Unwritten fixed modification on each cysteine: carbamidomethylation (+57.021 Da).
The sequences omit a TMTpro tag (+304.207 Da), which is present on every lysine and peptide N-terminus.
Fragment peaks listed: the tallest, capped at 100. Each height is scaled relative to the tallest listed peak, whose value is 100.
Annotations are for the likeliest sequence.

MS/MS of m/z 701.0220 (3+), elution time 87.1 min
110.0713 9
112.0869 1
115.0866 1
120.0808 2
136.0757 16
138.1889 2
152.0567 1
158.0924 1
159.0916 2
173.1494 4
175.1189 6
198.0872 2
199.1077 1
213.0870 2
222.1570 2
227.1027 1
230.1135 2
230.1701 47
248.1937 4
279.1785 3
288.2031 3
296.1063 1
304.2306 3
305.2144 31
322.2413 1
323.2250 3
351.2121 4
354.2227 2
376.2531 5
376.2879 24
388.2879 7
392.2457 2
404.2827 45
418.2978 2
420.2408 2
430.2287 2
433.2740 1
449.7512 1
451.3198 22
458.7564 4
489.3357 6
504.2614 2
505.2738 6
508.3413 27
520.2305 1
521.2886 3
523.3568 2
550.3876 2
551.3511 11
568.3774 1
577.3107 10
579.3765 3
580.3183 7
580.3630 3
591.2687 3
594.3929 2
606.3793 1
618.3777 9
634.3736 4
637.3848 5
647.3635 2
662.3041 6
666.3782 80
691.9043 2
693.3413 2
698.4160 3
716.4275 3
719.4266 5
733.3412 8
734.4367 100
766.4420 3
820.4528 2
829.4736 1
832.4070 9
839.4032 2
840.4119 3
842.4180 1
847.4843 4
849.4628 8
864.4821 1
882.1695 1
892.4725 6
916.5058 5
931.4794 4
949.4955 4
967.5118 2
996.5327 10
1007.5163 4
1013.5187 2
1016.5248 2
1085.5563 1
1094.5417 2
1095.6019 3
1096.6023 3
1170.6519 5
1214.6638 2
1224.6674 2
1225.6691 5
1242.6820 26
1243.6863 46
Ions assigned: intact tag 305.2144 | immonium Y 136.0757 | b3 618.3777 | y8 832.4070 | y7 733.3412 | b2 489.3357 | y1 175.1189 | y6 662.3041 | b1 376.2531 | b4 719.4266 | y9 931.4794 | b5 847.4843 | b6 1007.5163 | y5 591.2687 | y10 1094.5417 | y4 520.2305 | immonium R-NH3 112.0869 | y1-NH3 158.0924 | b5-H2O 829.4736
Suggested sequence: AIETQCYVVAAAQCGR (0.90)
PTMs: only the fixed ones
Calculated mass: 2100.0417 Da
Mass error: +1.2 ppm
Explained intensity: 16%
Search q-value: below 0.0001
Measured neutral mass: 2100.044 Da
Order not shown by the fragments: Q13-G15
Probable co-eluting peptide: VFDPEGK (2+), giving y1 451.3198 | y2 508.3413 | b2 551.3511 | y3 637.3848 | b3 666.3782 | y4 734.4367 | y5 849.4628 | b5 892.4725 | b6 949.4955 | y6 996.5327

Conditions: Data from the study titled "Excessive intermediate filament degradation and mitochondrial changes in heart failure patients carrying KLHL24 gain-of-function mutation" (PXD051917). The sample analysed here came from Homo sapiens. Protease used: trypsin. Measured on Orbitrap Exploris 480 (HCD).